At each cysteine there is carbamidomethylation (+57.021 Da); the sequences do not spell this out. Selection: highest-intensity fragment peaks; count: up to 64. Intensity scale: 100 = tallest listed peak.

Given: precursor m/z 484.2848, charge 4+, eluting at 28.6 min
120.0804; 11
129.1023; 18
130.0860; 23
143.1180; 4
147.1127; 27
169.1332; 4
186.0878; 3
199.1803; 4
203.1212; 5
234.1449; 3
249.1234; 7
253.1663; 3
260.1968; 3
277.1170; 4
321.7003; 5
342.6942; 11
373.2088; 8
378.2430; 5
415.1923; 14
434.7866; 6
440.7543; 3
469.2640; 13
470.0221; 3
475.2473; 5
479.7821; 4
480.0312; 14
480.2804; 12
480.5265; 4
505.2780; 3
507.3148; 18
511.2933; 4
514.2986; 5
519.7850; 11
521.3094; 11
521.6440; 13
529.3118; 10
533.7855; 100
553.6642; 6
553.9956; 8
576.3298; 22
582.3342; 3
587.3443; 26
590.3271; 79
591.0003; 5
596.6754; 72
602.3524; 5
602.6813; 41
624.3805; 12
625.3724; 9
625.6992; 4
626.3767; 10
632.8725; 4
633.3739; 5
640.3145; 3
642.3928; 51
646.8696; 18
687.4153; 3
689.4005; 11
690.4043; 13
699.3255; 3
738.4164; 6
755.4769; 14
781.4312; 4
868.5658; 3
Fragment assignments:
- 129.1023: y(1)-H2O
- 130.0860: y(1)-NH3
- 147.1127: y(1)
- 321.7003: y(5) 2+
- 342.6942: b(5) 2+
- 373.2088: y(3)
- 378.2430: y(6) 2+
- 415.1923: b(3)
- 434.7866: y(7) 2+
- 440.7543: b(7) 2+
- 469.2640: b(8) 2+
- 479.7821: p-H2O 4+
- 480.0312: p-NH3 4+
- 480.2804: p-NH3 4+ iso1
- 480.5265: p-NH3 4+ iso2
- 507.3148: y(13) 3+
- 511.2933: y(4)-H2O
- 521.3094: b(13) 3+
- 521.6440: b(13) 3+ iso1
- 529.3118: y(4)
- 533.7855: b(9) 2+
- 553.6642: b(14) 3+
- 553.9956: b(14) 3+ iso1
- 590.3271: b(10) 2+
- 596.6754: b(15) 3+
- 624.3805: y(5)-H2O
- 625.3724: y(5)-NH3
- 642.3928: y(5)
- 646.8696: b(11) 2+
- 755.4769: y(6)
- 781.4312: b(6)
- 868.5658: y(7)
Peptide call: REELRPVGELILRPEK (near certain)
Modified residues: none | Molecular formula: C85H148N26O25 | Calculated monoisotopic mass: 1933.1109 Da | Mass error: -0.4 ppm | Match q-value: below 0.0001 | Measured neutral mass: 1933.110 Da | Order taken from the database: R1-E3, L4-R5

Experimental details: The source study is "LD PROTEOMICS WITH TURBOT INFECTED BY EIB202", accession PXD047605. Organism of origin: Scophthalmus maximus. Recorded for this sample: material: liver lipid droplets; time: 48 hours post-injection; treatment: PBS injection (control). Digestion was done with trypsin. Instrument = Q Exactive HF; fragmentation = HCD.